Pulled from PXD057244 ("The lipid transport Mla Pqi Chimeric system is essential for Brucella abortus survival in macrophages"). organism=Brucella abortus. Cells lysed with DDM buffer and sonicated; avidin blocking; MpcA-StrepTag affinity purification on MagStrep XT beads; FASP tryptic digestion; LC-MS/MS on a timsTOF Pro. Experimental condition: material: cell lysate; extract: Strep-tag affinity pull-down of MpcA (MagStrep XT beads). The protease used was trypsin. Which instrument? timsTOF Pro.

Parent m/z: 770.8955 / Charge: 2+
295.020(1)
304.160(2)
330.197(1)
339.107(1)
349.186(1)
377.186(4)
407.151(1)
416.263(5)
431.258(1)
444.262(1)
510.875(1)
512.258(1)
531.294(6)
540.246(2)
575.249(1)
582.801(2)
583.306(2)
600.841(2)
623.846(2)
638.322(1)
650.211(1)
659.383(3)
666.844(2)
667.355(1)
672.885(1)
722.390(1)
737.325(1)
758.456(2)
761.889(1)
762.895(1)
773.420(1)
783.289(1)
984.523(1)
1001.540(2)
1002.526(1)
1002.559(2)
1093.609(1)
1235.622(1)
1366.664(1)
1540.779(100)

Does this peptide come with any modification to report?
Yes, the peptide carries cyclisation to pyroglutamate on the N-terminus.

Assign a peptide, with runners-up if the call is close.
[-17.0265]-QPPAYDQVKDQIR
Confidence in the match: confident, 99%

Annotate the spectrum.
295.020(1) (none)
304.160(2) (none)
330.197(1) (none)
339.107(1) (none)
349.186(1) (a4+)
377.186(4) (b4+)
407.151(1) (none)
416.263(5) (y3+)
431.258(1) (none)
444.262(1) (none)
510.875(1) (none)
512.258(1) (none)
531.294(6) (y4+)
540.246(2) (b5+)
575.249(1) (none)
582.801(2) (y9++)
583.306(2) (y9++ isotope)
600.841(2) (none)
623.846(2) (none)
638.322(1) (none)
650.211(1) (none)
659.383(3) (y5+)
666.844(2) (y11++)
667.355(1) (none)
672.885(1) (none)
722.390(1) (none)
737.325(1) (none)
758.456(2) (y6+)
761.889(1) (precursor-H2O++)
762.895(1) (none)
773.420(1) (none)
783.289(1) (none)
984.523(1) (y8-NH3+)
1001.540(2) (y8+)
1002.526(1) (none)
1002.559(2) (none)
1093.609(1) (none)
1235.622(1) (y10+)
1366.664(1) (b12+)
1540.779(100) (precursor+)

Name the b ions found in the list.
b4, b5 and b12.

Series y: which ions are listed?
y3, y4, y5, y6, y8, y9, y10 and y11.

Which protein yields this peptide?
Parvulin-like PPIase (BruAb1_1919, Q57AV6), residues 264 to 276.